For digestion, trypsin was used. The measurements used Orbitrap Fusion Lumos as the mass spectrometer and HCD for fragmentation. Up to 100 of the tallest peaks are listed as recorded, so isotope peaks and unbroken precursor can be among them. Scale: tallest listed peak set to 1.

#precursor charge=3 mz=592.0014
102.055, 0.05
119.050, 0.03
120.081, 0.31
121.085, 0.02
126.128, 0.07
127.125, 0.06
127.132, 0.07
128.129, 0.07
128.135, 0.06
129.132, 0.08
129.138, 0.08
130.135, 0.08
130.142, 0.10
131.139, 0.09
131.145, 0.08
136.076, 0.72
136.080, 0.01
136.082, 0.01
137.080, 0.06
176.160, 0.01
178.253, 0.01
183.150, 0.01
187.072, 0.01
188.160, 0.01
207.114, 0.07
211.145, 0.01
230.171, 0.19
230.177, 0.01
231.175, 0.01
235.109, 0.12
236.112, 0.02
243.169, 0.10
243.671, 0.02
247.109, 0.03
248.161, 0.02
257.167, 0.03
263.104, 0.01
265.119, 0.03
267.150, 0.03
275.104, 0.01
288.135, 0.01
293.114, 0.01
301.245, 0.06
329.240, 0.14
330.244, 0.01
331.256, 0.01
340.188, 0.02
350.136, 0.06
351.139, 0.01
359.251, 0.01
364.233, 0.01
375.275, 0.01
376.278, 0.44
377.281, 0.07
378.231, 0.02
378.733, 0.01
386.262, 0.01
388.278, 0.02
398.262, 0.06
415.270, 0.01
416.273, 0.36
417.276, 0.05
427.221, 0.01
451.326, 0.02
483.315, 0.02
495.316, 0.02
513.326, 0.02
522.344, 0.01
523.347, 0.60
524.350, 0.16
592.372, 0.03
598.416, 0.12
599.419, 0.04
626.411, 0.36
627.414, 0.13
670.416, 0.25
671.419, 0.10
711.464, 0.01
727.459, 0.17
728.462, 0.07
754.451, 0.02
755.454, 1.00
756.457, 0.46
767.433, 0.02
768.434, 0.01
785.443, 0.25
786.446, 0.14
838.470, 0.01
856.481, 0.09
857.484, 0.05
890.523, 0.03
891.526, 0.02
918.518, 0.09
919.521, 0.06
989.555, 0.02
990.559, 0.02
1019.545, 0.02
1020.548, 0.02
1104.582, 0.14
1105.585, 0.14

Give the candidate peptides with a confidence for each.
(+229.16)-VSPLEYADFFK(+229.16)
Confidence: 99%

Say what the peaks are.
- 376.278: y1
- 523.347: y2
- 670.416: y3
- 785.443: y4
- 856.481: y5
- 1019.545: y6
- 329.240: b1
- 416.273: b2
- 513.326: b3
- 626.411: b4
- 755.454: b5
- 918.518: b6
- 989.555: b7
- 1104.582: b8
- 359.251: y1-NH3
- 767.433: y4-H2O
- 838.470: y5-H2O
- 398.262: b2-H2O
- 495.316: b3-H2O
- 301.245: a1
- 388.278: a2
- 598.416: a4
- 727.459: a5
- 890.523: a6
- 183.150: internal-PL-CO
- 187.072: internal-AD
- 207.114: internal-YA-CO
- 211.145: internal-PL
- 235.109: internal-YA
- 263.104: internal-DF
- 265.119: internal-EY-CO
- 275.104: internal-EY-H2O
- 293.114: internal-EY
- 340.188: internal-PLE
- 350.136: internal-YAD
- 427.221: internal-SPLE
- 102.055: imm E
- 120.081: imm F
- 136.076: imm Y
- 230.171: cleaved tag
- 126.128: reporter ion
- 127.125: reporter ion
- 127.132: reporter ion
- 128.129: reporter ion
- 128.135: reporter ion
- 129.132: reporter ion
- 129.138: reporter ion
- 130.135: reporter ion
- 130.142: reporter ion
- 131.139: reporter ion
- 131.145: reporter ion
- 121.085: imm F iso1
- 137.080: imm Y iso1
- 231.175: cleaved tag iso1
- 236.112: internal-YA iso1
- 330.244: b1 iso1
- 351.139: internal-YAD iso1
- 377.281: y1 iso1
- 417.276: b2 iso1
- 524.350: y2 iso1
- 599.419: a4 iso1
- 627.414: b4 iso1
- 671.419: y3 iso1
- 728.462: a5 iso1
- 756.457: b5 iso1
- 768.434: y4-H2O iso1
- 786.446: y4 iso1
- 857.484: y5 iso1
- 891.526: a6 iso1
- 919.521: b6 iso1
- 990.559: b7 iso1
- 1020.548: y6 iso1
- 1105.585: b8 iso1

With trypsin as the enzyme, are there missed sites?
None were missed.

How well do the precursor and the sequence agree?
Using the theoretical m/z of 591.9991, one obtains an error of +3.9 ppm.